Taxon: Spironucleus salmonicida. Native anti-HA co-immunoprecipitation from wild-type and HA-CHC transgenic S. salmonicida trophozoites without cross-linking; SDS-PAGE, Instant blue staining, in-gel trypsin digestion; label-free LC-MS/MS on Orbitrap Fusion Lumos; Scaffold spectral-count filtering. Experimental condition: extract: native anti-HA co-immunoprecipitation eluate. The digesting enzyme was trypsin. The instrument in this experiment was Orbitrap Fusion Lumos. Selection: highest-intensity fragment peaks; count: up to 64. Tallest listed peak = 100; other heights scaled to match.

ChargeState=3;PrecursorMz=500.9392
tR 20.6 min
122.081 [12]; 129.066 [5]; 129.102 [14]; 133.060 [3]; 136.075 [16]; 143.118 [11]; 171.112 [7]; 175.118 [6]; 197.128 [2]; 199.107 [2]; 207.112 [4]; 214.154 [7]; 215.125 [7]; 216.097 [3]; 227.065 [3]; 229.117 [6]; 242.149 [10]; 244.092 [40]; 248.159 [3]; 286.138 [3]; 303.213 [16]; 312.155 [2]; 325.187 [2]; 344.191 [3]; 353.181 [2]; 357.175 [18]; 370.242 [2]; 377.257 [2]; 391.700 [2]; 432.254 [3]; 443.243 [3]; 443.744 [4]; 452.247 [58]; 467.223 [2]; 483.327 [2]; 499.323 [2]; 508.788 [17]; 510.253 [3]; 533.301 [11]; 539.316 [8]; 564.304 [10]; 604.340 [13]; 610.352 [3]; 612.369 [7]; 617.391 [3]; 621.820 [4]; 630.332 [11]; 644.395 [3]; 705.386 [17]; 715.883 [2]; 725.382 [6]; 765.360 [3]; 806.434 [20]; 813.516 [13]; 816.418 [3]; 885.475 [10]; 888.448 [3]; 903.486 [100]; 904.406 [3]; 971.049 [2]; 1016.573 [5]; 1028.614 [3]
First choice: AGLDQLPTTATEKR
P(correct): 99%
Next best: -
Chemical formula: C63H109N19O23 | Theoretical neutral mass: 1499.7944 Da | Precursor error: +0.9 ppm | Bonds covered: 12 of 13 | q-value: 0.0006 | Observed mass: 1499.796 Da
Peaks accounted for:
* 129.066 = b2
* 143.118 = GL-CO internal
* 171.112 = GL internal
* 175.118 = y1
* 199.107 = PT internal
* 214.154 = a3
* 216.097 = DQ-CO internal
* 229.117 = LD internal
* 242.149 = b3
* 244.092 = DQ internal
* 286.138 = GLD internal
* 303.213 = y2
* 344.191 = y6-H2O^2+
* 357.175 = b4
* 432.254 = y3
* 443.243 = y8-H2O^2+
* 443.744 = y8-H2O^2+ iso1
* 452.247 = y8^2+
* 467.223 = b5-H2O
* 508.788 = y9^2+
* 533.301 = y4
* 564.304 = y10-NH3^2+
* 604.340 = y5
* 621.820 = y11-NH3^2+
* 630.332 = y11^2+
* 705.386 = y6
* 806.434 = y7
* 885.475 = y8-H2O
* 903.486 = y8
* 1016.573 = y9